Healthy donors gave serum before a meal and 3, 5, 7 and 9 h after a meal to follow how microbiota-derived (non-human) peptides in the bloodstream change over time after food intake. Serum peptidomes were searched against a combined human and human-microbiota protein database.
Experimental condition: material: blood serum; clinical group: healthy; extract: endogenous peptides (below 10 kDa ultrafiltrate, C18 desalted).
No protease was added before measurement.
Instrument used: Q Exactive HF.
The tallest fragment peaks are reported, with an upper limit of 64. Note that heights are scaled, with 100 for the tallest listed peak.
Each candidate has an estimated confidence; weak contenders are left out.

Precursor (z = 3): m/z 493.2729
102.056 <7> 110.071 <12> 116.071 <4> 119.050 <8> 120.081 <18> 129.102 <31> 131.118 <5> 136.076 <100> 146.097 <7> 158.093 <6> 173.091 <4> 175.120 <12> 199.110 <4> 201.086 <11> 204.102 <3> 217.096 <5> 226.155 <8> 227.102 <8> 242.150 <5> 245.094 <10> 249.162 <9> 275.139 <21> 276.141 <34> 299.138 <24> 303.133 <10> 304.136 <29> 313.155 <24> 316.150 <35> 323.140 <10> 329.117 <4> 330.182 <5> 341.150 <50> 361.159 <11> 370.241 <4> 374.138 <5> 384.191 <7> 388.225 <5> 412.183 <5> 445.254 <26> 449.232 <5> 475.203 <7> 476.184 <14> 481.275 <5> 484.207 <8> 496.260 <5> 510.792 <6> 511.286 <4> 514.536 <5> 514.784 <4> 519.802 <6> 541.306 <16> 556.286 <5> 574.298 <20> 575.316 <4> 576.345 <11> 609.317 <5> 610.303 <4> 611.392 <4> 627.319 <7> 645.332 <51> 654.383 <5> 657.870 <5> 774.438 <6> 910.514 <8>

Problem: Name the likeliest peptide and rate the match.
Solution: YYLQGAKIPKPEA
How sure: 0.99

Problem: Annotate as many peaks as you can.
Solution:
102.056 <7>[imm(E)] 110.071 <12>[unknown] 116.071 <4>[unknown] 119.050 <8>[unknown] 120.081 <18>[unknown] 129.102 <31>[unknown] 131.118 <5>[unknown] 136.076 <100>[imm(Y)] 146.097 <7>[unknown] 158.093 <6>[unknown] 173.091 <4>[unknown] 175.120 <12>[unknown] 199.110 <4>[unknown] 201.086 <11>[y(2)-18] 204.102 <3>[unknown] 217.096 <5>[unknown] 226.155 <8>[unknown] 227.102 <8>[unknown] 242.150 <5>[unknown] 245.094 <10>[unknown] 249.162 <9>[unknown] 275.139 <21>[unknown] 276.141 <34>[unknown] 299.138 <24>[a(2)] 303.133 <10>[unknown] 304.136 <29>[unknown] 313.155 <24>[unknown] 316.150 <35>[y(3)] 323.140 <10>[unknown] 329.117 <4>[unknown] 330.182 <5>[unknown] 341.150 <50>[unknown] 361.159 <11>[unknown] 370.241 <4>[unknown] 374.138 <5>[unknown] 384.191 <7>[unknown] 388.225 <5>[unknown] 412.183 <5>[unknown] 445.254 <26>[unknown] 449.232 <5>[unknown] 475.203 <7>[unknown] 476.184 <14>[unknown] 481.275 <5>[unknown] 484.207 <8>[unknown] 496.260 <5>[unknown] 510.792 <6>[y(10)-18(2+)] 511.286 <4>[y(10)-17(2+)] 514.536 <5>[unknown] 514.784 <4>[unknown] 519.802 <6>[y(10)(2+)] 541.306 <16>[unknown] 556.286 <5>[unknown] 574.298 <20>[unknown] 575.316 <4>[unknown] 576.345 <11>[y(11)(2+)] 609.317 <5>[unknown] 610.303 <4>[unknown] 611.392 <4>[unknown] 627.319 <7>[unknown] 645.332 <51>[unknown] 654.383 <5>[y(6)] 657.870 <5>[y(12)(2+)] 774.438 <6>[unknown] 910.514 <8>[unknown]